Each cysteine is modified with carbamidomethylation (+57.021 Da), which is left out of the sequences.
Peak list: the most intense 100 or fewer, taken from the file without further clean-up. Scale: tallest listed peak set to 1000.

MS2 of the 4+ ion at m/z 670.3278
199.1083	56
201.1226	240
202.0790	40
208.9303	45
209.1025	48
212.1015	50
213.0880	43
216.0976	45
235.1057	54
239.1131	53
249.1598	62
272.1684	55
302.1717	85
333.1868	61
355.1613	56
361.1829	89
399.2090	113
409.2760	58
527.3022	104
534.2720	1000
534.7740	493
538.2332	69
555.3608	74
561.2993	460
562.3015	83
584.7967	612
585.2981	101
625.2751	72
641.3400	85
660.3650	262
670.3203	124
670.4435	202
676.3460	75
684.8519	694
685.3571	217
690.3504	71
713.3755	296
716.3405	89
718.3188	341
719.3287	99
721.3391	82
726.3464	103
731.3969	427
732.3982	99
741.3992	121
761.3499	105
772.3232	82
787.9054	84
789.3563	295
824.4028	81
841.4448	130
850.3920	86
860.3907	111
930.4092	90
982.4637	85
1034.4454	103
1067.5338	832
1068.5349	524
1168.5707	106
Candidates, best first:
  [Gln->pyro-Glu]-QSNNKYAASSYLSLTPEQWKSHR | very strong, 99%
Modified residues: cyclisation to pyroglutamate on the N-terminus
Molecular formula: C118H176N34O38
Calculated monoisotopic mass: 2677.2885 Da
Mass error: -2.4 ppm
Explained peaks: y8 2+ = 534.2720 | y8 = 1067.5338 | y11 2+ = 684.8519 | y9 2+ = 584.7967 | y8 13C = 1068.5349 | y8 2+ 13C = 534.7740 | b6 = 718.3188 | y5 = 713.3755 | b7 = 789.3563 | internal LS = 201.1226 | y11 2+ 13C = 685.3571 | y6 = 841.4448 | y12 2+ = 741.3992 | y3 = 399.2090 | b8 = 860.3907 | y9 = 1168.5707 | y4 = 527.3022 | b10 = 1034.4454 | y9 2+ 13C = 585.2981 | b6 13C = 719.3287 | b9-NH3 = 930.4092 | internal SLT = 302.1717 | y10 2+ = 641.3400 | b7-NH3 = 772.3232 | y6-NH3 = 824.4028 | y11-NH3 2+ = 676.3460 | b5-NH3 = 538.2332 | internal PEQ = 355.1613 | internal TP = 199.1083 | internal YA = 235.1057

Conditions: The sample was taken from Homo sapiens. Urine proteins processed on an MStern blot membrane plate, digested, analysed by LC-MS/MS on a Q Exactive with a 75 min gradient in DDA mode, 4 ul injection. Sample details: material: urine; method: MStern blot, Q Exactive, 75 min gradient, DDA. Proteins were subjected to digestion with trypsin. Acquired with HCD fragmentation.